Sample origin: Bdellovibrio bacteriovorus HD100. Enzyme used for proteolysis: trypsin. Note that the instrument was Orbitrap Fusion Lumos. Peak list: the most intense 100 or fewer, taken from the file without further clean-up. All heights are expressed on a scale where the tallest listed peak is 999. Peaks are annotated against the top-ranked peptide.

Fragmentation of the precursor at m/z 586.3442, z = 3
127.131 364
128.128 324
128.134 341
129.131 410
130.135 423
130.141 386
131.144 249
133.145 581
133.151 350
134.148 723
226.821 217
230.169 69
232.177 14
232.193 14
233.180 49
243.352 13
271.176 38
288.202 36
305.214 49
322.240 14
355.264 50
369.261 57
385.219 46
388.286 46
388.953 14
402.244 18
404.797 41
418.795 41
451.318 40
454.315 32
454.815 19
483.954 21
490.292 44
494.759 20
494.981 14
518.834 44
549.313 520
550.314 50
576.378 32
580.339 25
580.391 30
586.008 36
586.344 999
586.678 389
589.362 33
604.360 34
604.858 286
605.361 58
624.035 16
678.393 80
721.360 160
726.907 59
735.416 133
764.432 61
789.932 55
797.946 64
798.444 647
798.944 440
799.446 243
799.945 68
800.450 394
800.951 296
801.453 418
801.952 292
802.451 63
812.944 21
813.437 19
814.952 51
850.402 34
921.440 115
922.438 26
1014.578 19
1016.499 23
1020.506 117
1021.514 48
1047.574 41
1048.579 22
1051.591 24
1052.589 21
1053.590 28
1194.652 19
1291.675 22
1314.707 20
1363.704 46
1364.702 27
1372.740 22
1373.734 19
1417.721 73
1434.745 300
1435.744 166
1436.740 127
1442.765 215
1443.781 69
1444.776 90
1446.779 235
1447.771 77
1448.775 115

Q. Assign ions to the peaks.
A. 288.202 y2, 402.244 y3, 549.313 y4, 721.360 y6, 850.402 y7, 921.440 y8, 1020.506 y9, 369.261 b1^2+, 418.795 b2^2+, 454.315 b3^2+, 518.834 b4^2+, 604.858 b6^2+, 678.393 b7^2+, 735.416 b8^2+, 271.176 y2-NH3, 385.219 y3-NH3, 726.907 b8-NH3^2+, 580.339 precursor-H2O^3+, 586.344 precursor^3+, 305.214 whole tag, 127.131 reporter, 128.128 reporter, 128.134 reporter, 129.131 reporter, 130.135 reporter, 130.141 reporter, 131.144 reporter, 133.145 reporter, 133.151 reporter, 134.148 reporter, 454.815 b3^2+ 13C, 550.314 y4 13C, 586.678 precursor^3+ 13C, 605.361 b6^2+ 13C, 922.438 y8 13C, 1021.514 y9 13C

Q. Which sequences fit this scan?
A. [TMTpro]-K[TMTpro]VAEGDFNIR
Est. probability: 0.99

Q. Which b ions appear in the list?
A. b1, b2, b3, b4, b6, b7 and b8.